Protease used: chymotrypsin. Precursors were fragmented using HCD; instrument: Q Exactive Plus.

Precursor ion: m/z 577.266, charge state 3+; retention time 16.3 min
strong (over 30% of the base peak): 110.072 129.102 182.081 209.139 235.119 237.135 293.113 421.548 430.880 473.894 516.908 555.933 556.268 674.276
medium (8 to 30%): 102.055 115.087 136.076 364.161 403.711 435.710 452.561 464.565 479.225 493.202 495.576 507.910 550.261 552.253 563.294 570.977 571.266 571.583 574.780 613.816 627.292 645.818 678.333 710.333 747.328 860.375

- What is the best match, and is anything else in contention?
  HVKM(+15.99)DDKSVPHEEY (99%)

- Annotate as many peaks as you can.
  [(110.072, "imm(H)"), (674.276, "y5"), (209.139, "a2"), (237.135, "b2"), (182.081, "y1"), (556.268, "p-64^3+i"), (293.113, "y2-18"), (555.933, "p-64^3"), (235.119, "int(PH)"), (627.292, "b5"), (552.253, "y9^2"), (645.818, "b11^2"), (563.294, "b5-64"), (435.710, "b7^2"), (860.375, "y7"), (136.076, "imm(Y)"), (493.202, "int(PHEE)"), (102.055, "imm(E)"), (571.266, "p-18^3"), (364.161, "int(PHE)"), (571.583, "p-17^3"), (479.225, "b8^2"), (747.328, "y12^2"), (710.333, "b12^2")]

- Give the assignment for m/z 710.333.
  At m/z 710.333 the ion is b12^2, which denotes the first 12 residues (HVKMDDKSVPHE), charge 2+.